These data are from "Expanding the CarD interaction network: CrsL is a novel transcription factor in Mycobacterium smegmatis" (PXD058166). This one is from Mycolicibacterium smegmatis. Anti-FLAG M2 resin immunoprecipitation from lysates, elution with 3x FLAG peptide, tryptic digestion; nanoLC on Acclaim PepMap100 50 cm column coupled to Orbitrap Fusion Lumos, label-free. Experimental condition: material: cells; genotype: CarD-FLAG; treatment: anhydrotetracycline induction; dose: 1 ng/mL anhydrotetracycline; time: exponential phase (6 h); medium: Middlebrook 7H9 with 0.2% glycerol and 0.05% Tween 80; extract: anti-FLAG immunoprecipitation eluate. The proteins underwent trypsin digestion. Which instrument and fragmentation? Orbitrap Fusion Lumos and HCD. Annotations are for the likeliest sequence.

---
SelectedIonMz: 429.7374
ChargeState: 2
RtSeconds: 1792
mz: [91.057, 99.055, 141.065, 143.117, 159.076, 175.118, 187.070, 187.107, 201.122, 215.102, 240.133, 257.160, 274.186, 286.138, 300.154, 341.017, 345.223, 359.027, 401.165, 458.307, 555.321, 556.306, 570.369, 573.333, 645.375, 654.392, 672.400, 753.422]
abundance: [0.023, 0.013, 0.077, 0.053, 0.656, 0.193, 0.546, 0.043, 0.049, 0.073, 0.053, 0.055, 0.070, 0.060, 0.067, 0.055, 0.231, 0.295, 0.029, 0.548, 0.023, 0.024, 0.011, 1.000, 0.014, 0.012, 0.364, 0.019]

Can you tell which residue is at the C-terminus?
R = arginine.

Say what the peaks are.
159.08 a2 | 175.12 y1 | 187.07 b2 | 187.11 int VD-CO | 215.10 int VD | 257.16 y2-NH3 | 274.19 y2 | 286.14 b3 | 300.15 int DLA | 345.22 y3 | 401.17 b4 | 458.31 y4 | 555.32 y5-H2O | 556.31 y5-NH3 | 573.33 y5 | 654.39 y6-H2O | 672.40 y6

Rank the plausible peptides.
DAVDLAVR - 99%

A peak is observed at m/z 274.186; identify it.
The peak at m/z 274.186 comes from y2, that is, the last 2 residues (VR), charge 1+.